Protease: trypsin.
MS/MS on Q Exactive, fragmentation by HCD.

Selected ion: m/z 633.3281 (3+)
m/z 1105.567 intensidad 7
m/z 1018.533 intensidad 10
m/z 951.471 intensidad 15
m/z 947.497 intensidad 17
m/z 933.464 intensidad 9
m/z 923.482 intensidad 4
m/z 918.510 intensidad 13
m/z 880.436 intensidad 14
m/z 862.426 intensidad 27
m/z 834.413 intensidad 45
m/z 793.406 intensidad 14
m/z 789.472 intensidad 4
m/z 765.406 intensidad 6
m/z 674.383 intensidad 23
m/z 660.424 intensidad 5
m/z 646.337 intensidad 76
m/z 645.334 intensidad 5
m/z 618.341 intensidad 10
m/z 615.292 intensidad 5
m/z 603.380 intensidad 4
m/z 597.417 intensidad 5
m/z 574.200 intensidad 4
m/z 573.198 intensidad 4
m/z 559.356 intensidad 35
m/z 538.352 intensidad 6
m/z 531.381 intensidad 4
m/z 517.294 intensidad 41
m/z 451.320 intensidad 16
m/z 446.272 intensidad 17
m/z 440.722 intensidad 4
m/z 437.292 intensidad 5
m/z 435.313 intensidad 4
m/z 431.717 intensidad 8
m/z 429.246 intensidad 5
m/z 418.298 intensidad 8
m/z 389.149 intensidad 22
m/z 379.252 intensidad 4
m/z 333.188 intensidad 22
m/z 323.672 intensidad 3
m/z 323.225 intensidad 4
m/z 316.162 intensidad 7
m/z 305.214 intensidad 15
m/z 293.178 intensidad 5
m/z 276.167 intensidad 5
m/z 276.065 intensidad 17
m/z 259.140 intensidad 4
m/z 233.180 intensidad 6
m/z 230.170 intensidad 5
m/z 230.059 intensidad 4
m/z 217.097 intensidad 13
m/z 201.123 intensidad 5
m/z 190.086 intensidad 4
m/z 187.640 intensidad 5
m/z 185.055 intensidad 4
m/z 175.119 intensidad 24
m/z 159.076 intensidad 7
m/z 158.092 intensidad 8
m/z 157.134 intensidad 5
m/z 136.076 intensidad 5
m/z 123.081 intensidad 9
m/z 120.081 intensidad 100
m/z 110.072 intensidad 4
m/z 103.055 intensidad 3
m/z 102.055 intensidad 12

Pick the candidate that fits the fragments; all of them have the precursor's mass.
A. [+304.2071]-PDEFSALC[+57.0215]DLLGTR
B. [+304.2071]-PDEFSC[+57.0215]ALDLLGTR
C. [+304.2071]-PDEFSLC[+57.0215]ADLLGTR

A

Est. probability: 99%
Annotation:
immonium E: 102.055
immonium F: 120.081
y1-NH3: 158.092
internal-SA: 159.076
y1: 175.119
y2-NH3: 259.140
internal-C[+57.0215]D: 276.065
y2: 276.167
intact tag: 305.214
y3-NH3: 316.162
y3: 333.188
internal-LC[+57.0215]D: 389.149
y4-NH3: 429.246
y4: 446.272
b2: 517.294
y5: 559.356
a3: 618.341
b3: 646.337
y6: 674.383
a4: 765.406
b4: 793.406
y7: 834.413
b5-H2O: 862.426
b5: 880.436
a6: 923.482
b6-H2O: 933.464
y8: 947.497
b6: 951.471
y9: 1018.533
y10: 1105.567